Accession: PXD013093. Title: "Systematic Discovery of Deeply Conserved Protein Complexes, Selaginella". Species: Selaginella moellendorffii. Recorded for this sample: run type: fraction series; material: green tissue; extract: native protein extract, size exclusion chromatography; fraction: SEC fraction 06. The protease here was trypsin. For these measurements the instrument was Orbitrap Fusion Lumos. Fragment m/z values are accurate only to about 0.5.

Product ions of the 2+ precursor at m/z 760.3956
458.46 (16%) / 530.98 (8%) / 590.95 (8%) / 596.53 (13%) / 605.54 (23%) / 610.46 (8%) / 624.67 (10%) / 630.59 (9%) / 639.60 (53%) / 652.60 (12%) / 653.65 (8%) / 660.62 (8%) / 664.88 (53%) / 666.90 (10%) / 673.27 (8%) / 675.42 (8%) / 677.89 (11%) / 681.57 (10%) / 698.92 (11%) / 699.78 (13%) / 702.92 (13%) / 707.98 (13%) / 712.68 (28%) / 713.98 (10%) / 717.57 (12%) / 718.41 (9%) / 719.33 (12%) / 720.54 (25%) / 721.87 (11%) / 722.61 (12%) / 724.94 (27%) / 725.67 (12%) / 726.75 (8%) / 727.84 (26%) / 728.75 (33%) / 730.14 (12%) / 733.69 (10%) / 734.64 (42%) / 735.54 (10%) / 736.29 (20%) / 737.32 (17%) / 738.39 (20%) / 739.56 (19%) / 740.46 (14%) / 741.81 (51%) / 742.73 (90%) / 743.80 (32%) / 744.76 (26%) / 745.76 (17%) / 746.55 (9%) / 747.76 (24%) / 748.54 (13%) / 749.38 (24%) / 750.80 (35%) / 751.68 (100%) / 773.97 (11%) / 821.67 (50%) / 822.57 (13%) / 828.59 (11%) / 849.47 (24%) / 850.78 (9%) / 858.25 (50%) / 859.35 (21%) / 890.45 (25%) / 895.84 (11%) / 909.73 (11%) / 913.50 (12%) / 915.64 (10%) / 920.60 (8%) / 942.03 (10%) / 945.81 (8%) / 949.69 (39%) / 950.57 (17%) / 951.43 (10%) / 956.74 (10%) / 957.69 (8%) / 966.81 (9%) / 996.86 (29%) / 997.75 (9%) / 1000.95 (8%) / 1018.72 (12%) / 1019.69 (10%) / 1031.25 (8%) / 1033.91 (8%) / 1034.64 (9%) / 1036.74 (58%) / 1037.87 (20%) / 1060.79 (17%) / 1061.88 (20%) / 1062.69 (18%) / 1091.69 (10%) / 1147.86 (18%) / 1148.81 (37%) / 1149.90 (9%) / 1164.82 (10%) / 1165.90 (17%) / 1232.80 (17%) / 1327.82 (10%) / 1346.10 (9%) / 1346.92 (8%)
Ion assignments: 458.46 is y4; 605.54 is y5; 639.60 is y11++; 681.57 is b6-H2O; 717.57 is y6-NH3; 734.64 is y6; 735.54 is y6 iso1; 751.68 is prec-H2O++; 821.67 is y7; 822.57 is y7 iso1; 915.64 is b8; 949.69 is y8; 950.57 is y8 iso1; 1018.72 is y9-H2O; 1036.74 is y9; 1037.87 is y9 iso1; 1164.82 is y10; 1232.80 is b11; 1327.82 is b12-H2O
Proposed peptide: ELLQSQSEM[Oxidation]GIIR 0.99
Formula: C63H110N18O23S | Share of listed intensity explained: 28% | Cleavages seen: 9 of 12 | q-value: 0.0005 | Precursor neutral mass: 1518.777 Da